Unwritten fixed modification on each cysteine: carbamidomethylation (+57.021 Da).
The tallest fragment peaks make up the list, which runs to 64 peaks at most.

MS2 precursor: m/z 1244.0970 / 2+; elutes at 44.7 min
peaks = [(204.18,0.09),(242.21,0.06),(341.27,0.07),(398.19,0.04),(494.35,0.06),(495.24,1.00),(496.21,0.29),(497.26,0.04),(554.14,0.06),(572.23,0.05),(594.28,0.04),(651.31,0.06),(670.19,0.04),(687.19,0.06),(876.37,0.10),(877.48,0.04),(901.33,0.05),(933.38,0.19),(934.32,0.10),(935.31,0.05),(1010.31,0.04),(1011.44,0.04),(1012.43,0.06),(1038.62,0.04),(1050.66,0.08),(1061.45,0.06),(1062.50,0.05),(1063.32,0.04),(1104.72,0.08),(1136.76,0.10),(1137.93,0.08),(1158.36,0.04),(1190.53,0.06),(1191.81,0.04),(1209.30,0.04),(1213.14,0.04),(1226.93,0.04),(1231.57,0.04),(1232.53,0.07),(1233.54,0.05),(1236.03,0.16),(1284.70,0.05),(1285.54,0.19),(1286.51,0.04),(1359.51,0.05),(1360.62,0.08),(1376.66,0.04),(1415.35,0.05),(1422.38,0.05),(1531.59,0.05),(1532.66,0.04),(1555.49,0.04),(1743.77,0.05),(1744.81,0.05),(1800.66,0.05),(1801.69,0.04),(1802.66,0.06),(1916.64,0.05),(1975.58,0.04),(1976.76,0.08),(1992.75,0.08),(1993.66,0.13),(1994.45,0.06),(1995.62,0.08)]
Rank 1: GSAGEGLDGPDGDQGLQGPQGVPGVSK[Label:13C(6)15N(2)]
Chance of being right: 0.99
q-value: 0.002 | Measured neutral mass: 2486.179 Da
Ions assigned: 495.24 (y5), 496.21 (y5 13C), 1285.54 (a15), 933.38 (y10), 1236.03 (p-NH3 2+), 934.32 (y10 13C), 876.37 (y9), 1136.76 (y24 2+), 1992.75 (b22), 341.27 (y3), 554.14 (b7-H2O), 687.19 (b8), 242.21 (y2), 651.31 (y7), 1061.45 (y11), 1359.51 (y14), 1531.59 (y16), 1800.66 (y19), 1744.81 (y18 13C), 1743.77 (y18), 572.23 (b7), 1801.69 (y19 13C), 594.28 (y6), 877.48 (y9 13C), 398.19 (y4), 1532.66 (y16 13C), 1231.57 (y13)

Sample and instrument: Taxon: Sus scrofa domesticus. Sample details: material: articular cartilage explant; medium: SILAC DMEM with 10% dialyzed FBS, heavy arginine and lysine. Digested with trypsin. These are HCD spectra acquired on Orbitrap Fusion Lumos. Fragment masses are of low resolution, good to about 0.5 m/z.